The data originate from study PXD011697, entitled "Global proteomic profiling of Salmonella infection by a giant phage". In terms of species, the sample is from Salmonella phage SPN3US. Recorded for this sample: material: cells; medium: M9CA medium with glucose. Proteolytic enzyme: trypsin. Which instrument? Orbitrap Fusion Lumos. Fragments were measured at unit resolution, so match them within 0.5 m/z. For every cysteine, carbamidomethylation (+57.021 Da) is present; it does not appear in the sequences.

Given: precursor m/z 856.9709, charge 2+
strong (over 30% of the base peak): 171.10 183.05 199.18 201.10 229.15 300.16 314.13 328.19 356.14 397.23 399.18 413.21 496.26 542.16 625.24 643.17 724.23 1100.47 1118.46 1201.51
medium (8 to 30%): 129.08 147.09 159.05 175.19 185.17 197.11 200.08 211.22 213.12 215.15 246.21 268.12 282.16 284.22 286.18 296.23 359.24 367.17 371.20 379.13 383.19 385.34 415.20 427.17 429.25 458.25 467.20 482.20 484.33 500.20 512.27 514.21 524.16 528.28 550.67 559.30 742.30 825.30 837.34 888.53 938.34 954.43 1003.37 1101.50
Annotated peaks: 147.09 = y1, 246.21 = y2, 359.24 = y3, 458.25 = y4, 559.30 = y5, 888.53 = y8, 1003.37 = y9, 1100.47 = y10, 550.67 = y10++, 1201.51 = y11, 199.18 = b2, 328.19 = b3, 399.18 = b4, 512.27 = b5, 825.30 = b8, 129.08 = y1-H2O, 171.10 = a2, 300.16 = a3, 371.20 = a4, 484.33 = a5, 1101.50 = y10 isotope
Likeliest peptide: VVEALTPDE[Methyl]ADTVLVK
Match confidence: 0.70
Other possibilities: VVEALTPDEAD[Methyl]TVLVK, 0.15; other, 0.15
Same sequence; the site is what is uncertain.
Precursor neutral mass: 1711.927 Da